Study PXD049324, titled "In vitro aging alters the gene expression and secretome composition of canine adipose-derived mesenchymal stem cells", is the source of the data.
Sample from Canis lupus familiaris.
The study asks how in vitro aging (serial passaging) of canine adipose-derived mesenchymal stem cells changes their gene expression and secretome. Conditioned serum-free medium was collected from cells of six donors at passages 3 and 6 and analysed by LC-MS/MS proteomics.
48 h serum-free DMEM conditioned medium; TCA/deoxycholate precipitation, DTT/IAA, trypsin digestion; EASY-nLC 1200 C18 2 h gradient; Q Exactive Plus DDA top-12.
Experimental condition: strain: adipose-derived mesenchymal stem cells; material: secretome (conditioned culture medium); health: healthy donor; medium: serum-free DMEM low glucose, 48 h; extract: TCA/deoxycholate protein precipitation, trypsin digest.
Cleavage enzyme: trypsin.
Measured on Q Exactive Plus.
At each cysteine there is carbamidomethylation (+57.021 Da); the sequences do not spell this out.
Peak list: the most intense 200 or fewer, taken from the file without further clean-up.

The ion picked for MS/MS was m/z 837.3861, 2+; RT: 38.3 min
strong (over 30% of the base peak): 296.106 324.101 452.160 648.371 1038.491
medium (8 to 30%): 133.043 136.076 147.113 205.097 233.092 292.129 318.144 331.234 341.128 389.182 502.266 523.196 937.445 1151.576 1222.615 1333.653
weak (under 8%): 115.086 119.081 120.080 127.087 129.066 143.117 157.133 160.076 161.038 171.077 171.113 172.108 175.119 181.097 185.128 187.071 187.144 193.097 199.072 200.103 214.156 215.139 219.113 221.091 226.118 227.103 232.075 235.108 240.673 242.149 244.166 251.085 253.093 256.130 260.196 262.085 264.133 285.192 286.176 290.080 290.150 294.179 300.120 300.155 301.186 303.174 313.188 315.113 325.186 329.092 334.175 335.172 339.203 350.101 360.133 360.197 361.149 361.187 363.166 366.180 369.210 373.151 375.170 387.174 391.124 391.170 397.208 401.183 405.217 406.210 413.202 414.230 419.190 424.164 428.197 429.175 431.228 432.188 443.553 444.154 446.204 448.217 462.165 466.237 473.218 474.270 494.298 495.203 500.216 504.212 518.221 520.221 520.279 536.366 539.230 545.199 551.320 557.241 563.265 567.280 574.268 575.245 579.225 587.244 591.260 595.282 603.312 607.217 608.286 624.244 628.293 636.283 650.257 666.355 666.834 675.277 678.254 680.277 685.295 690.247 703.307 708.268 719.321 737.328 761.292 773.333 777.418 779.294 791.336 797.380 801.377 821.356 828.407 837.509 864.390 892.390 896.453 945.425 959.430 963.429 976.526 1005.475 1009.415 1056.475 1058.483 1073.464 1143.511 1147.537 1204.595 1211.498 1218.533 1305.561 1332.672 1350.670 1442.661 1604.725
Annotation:
| m/z | ion |
|---|---|
| 147.113 | y1 |
| 260.196 | y2 |
| 331.234 | y3 |
| 494.298 | y4 |
| 551.320 | y5 |
| 648.371 | y6 |
| 777.418 | y7 |
| 937.445 | y8 |
| 1038.491 | y9 |
| 1151.576 | y10 |
| 1222.615 | y11 |
| 1350.670 | y12 |
| 324.101 | b2 |
| 452.160 | b3 |
| 523.196 | b4 |
| 636.283 | b5 |
| 737.328 | b6 |
| 1204.595 | y11-18 |
| 1332.672 | y12-18 |
| 1333.653 | y12-17 |
| 666.834 | y12-18(2+) |
| 719.321 | b6-18 |
| 133.043 | a1 |
| 296.106 | a2 |
| 424.164 | a3 |
| 495.203 | a4 |
| 608.286 | a5 |
| 157.133 | internal-AL-28 |
| 172.108 | internal-QA-28 |
| 185.128 | internal-AL |
| 187.144 | internal-LT-28 |
| 193.097 | internal-GY-28 |
| 200.103 | internal-QA |
| 215.139 | internal-LT |
| 221.091 | internal-GY |
| 227.103 | internal-EP |
| 235.108 | internal-YA |
| 262.085 | internal-TC |
| 264.133 | internal-YQ-28 |
| 286.176 | internal-ALT |
| 290.080 | internal-CE |
| 292.129 | internal-YQ |
| 313.188 | internal-QAL |
| 318.144 | internal-PGY |
| 363.166 | internal-YQA |
| 375.170 | internal-LTC |
| 389.182 | internal-PGYA |
| 444.154 | internal-CEPG |
| 446.204 | internal-ALTC |
| 502.266 | internal-PGYAL |
| 504.212 | internal-LTCE |
| 136.076 | immonium Y |
Suggested sequence: CYQALTCEPGYALK [high, 99%]
Mods: only the fixed ones
Calculated mass: 1672.7589 Da
Precursor mass error: -0.8 ppm
Bonds covered: 12 of 13
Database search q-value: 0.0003